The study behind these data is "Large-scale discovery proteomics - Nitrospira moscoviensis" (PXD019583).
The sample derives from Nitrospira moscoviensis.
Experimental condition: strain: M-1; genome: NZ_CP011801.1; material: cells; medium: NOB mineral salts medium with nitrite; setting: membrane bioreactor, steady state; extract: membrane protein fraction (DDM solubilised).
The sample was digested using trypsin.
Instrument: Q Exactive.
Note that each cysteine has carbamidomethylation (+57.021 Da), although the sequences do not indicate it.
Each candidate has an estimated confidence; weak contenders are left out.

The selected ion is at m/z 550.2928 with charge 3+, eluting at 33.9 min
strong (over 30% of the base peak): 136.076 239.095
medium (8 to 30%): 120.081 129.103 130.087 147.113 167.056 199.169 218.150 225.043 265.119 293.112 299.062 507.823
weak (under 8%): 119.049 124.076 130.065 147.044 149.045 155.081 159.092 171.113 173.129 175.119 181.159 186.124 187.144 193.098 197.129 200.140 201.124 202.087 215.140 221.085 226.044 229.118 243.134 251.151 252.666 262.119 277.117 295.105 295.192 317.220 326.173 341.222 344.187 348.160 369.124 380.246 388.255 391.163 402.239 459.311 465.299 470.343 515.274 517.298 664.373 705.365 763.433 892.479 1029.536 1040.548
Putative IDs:
  YELTLHEVFEAVAK | 99%
PTMs: none | Elemental formula: C77H117N17O23 | Monoisotopic mass: 1647.8508 Da | Explained intensity: 59% | Bonds covered: 10 of 13 | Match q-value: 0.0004 | Measured neutral mass: 1647.857 Da
Peak identities:
imm Y: 136.076
imm F: 120.081
a2: 265.119
y1-H2O: 129.103
y2: 218.150
y1: 147.113
y1-NH3: 130.087
b2: 293.112
internal LT: 215.140
y2-NH3: 201.124
y9^2: 515.274
internal LH: 251.151
y9: 1029.536
y8: 892.479
internal FE: 277.117
y4: 388.255
y6: 664.373
internal LT-CO: 187.144
y7: 763.433
internal EL: 243.134
internal LT-H2O: 197.129
y2-H2O: 200.140
y5: 517.298
internal EV: 229.118
internal AV: 171.113
y3: 317.220